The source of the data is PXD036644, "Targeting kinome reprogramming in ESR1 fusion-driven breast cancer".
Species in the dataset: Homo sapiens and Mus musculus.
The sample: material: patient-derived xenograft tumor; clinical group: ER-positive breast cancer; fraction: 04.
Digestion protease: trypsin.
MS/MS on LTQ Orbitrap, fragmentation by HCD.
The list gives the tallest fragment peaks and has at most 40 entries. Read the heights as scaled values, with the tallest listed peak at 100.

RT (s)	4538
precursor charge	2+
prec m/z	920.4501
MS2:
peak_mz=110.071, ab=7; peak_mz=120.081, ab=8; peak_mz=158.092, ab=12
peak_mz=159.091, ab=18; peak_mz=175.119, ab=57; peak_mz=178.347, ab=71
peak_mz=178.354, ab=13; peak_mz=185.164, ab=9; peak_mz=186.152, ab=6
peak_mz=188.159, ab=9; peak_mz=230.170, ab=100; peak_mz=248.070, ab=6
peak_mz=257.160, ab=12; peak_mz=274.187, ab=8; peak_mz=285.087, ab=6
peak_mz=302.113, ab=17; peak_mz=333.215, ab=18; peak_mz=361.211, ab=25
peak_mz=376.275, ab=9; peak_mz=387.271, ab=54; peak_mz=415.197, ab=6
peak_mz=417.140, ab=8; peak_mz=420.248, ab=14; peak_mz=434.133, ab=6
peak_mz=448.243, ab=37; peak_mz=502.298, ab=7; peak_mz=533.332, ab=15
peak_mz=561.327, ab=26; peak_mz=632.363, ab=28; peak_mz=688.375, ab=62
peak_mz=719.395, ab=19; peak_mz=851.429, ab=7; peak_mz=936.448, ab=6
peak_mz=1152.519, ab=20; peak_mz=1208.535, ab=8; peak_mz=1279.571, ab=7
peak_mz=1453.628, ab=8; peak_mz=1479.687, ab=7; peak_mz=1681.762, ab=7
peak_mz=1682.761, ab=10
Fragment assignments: 175.12 = y1 | 274.19 = y2 | 387.27 = y3 | 502.30 = y4 | 688.38 = y5 | 1208.54 = y10 | 1279.57 = y11 | 1479.69 = y13 | 361.21 = b1 | 448.24 = b2 | 561.33 = b3 | 632.36 = b4 | 719.40 = b5 | 936.45 = b7 | 1152.52 = b9 | 1453.63 = b11 | 158.09 = y1-NH3 | 257.16 = y2-NH3 | 333.22 = a1 | 420.25 = a2 | 533.33 = a3 | 248.07 = internal SC[Carbamidomethyl] | 302.11 = internal DW | 415.20 = internal WDI | 417.14 = internal DWD | 434.13 = internal C[Carbamidomethyl]GTD | 159.09 = imm. W | 230.17 = tag ion
Sequences that fit:
#1 [TMT6plex]-MSLASC[Carbamidomethyl]GTDWDIVR, probability 99%
Elemental formula: C75[13C]4H127N20[15N]O25S2; Calculated mass: 1838.8858 Da; Precursor error: -0.1 ppm; Explained intensity: 79%; Backbone bonds with an ion: 11 of 13; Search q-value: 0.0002; Neutral mass: 1838.886 Da; Order not fixed by the main ion series: C6-G7, T8-D9